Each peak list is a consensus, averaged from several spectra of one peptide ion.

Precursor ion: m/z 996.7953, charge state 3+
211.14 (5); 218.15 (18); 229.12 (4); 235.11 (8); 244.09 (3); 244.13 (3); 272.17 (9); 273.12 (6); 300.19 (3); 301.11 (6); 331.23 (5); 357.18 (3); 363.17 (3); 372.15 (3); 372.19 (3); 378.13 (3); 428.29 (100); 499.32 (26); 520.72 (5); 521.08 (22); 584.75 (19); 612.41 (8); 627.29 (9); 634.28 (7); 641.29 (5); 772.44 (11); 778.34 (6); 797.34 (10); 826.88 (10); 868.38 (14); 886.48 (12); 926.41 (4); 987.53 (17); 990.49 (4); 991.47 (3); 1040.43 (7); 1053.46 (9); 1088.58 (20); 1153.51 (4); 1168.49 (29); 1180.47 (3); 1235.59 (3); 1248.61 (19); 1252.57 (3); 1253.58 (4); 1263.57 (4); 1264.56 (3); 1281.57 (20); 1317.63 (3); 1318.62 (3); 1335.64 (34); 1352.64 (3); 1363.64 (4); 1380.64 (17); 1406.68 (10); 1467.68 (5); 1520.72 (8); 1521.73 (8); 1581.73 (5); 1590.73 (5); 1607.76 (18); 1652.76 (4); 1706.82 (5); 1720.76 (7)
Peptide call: GAN(+0.98)FDKYAGQDIVSN(+0.98)ASC(+57.02)TTNC(+57.02)LAPLAK - confident
Species: Escherichia coli
Stretches of unproven order: G1-N3, F4-K6, G9-Q10, A27-K28
Fragment ions: 428.29 (y4); 1335.64 (y12); 1168.49 (b11); 499.32 (y5); 1281.57 (b12); 1088.58 (y10); 1248.61 (y11); 584.75 (b11(2+)); 218.15 (y2); 987.53 (y9); 1380.64 (b13); 868.38 (b8); 886.48 (y8); 772.44 (y7); 1406.68 (y13); 797.34 (b7); 1053.46 (b10); 612.41 (y6); 235.11 (internal YA); 634.28 (b6); 301.11 (internal GQD); 641.29 (b12(2+)); 1590.73 (y15-18); 211.14 (internal PL); 331.23 (y3); 1467.68 (b14); 229.12 (internal DI); 1253.58 (a12); 1263.57 (b12-18); 1318.62 (y12-17); 1317.63 (y12-18); 300.19 (internal IVS); 378.13 (internal N(+0.98)FD); 357.18 (internal QDI); 372.15 (internal AGQD); 1180.47 (b22-17(2+)); 1264.56 (b12-17); 1352.64 (a13); 244.09 (b3); 244.13 (internal DK)

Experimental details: The sample was obtained from Escherichia coli. The fragments were produced by HCD.